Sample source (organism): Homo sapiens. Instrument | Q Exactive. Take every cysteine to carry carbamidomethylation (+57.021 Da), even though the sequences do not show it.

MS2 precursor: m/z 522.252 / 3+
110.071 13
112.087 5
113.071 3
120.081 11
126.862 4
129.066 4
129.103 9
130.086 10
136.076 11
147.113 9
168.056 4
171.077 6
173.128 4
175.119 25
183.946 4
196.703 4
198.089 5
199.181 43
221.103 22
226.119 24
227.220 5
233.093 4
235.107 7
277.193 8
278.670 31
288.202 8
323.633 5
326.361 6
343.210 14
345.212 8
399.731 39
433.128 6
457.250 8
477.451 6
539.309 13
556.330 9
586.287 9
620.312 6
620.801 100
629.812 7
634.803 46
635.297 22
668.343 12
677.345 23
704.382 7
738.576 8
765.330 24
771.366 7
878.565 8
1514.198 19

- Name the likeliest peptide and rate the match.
  #1 LIS(ph)EEDLEGRPAR (0.99)

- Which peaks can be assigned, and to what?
  112.087 = R-NH3 immonium; 175.119 = y1; 199.181 = a2; 278.670 = y5 2+; 343.210 = y3; 399.731 = y7 2+; 457.250 = y8 2+; 539.309 = y5-NH3; 556.330 = y5; 586.287 = y10 2+; 620.801 = y11-H3PO4 2+; 668.343 = y6-NH3; 677.345 = y12-H3PO4 2+

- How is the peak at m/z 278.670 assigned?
  Assignment for m/z 278.670: y5 2+, i.e. the last 5 residues (GRPAR), charge 2+.